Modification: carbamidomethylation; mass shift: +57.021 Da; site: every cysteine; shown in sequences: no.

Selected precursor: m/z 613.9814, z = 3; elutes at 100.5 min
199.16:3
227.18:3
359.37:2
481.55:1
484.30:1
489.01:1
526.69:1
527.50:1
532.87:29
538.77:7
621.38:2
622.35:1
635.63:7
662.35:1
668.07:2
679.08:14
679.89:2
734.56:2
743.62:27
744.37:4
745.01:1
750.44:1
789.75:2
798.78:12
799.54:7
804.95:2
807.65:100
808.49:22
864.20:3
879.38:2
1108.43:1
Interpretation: LIQESFSREEDFIAR
Probability correct: 70%
Next best: LLQESFSREEDFIAR (confidence 30%)
Observed mass: 1838.922 Da
Peak identities (top candidate): 199.16 is a2 | 227.18 is b2 | 484.30 is b4 | 532.87 is y13-H2O(3+) | 538.77 is y13(3+) | 621.38 is y5 | 622.35 is y5 M+1 | 635.63 is y10(2+) | 679.08 is y11(2+) | 743.62 is y12(2+) | 750.44 is y6 | 798.78 is y13-H2O(2+) or y13-NH3(2+) | 807.65 is y13(2+) | 864.20 is y14(2+)

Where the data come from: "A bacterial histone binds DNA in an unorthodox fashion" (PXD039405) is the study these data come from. Conditions of this sample: organism: Bdellovibrio bacteriovorus; material: cells; extract: sucrose gradient top fraction (soluble cytosolic proteins); method: LTQ Orbitrap Velos, CID, 120 min stepped gradient. Protease for the digest: trypsin. Fragmentation = CID. Fragments were measured at unit resolution, so match them within 0.5 m/z.